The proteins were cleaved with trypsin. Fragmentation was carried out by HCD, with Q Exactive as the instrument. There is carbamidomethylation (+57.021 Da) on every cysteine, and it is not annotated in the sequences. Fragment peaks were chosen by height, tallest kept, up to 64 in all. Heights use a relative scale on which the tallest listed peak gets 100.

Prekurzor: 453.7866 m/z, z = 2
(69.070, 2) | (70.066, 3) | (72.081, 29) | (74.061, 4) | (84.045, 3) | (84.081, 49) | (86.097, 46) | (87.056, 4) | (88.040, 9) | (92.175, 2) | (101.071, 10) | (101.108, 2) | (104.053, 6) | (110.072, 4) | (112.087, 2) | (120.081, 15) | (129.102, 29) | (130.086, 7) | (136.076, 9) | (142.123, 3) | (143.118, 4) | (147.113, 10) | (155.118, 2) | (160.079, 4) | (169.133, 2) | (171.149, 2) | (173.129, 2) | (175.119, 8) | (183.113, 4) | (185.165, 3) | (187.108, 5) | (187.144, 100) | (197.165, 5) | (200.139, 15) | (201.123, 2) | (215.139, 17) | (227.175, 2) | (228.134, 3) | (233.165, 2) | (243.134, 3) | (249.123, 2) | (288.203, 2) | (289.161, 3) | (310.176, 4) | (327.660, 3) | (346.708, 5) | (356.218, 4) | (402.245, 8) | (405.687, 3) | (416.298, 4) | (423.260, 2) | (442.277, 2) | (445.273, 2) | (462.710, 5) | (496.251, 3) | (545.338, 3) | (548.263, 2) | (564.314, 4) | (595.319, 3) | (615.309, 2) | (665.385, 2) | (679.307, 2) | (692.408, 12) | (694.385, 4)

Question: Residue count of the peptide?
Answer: Its length is 7 residues.

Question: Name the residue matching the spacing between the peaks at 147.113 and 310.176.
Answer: The difference is 163.063, which corresponds to tyrosine (Y), residue mass 163.063.

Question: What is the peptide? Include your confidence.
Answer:
1. KLIELYK	98%

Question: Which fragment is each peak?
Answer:
immonium K-NH3	84.081
immonium L/I	86.097
y1-H2O	129.102
y1	147.113
immonium Y	136.076
y1-NH3	130.086
y2	310.176
immonium E-H2O	84.045
y5	665.385
p-NH3²⁺	445.273
a1	101.108
y3	423.260

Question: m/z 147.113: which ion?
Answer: You are looking at y1 at m/z 147.113, which corresponds to the last residue (K), charge 1+.

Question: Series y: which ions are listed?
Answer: y1, y2, y3 and y5.

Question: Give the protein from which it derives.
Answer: Glucosamine-6-phosphate deaminase (nagB, B6EN78), residues 51 to 57.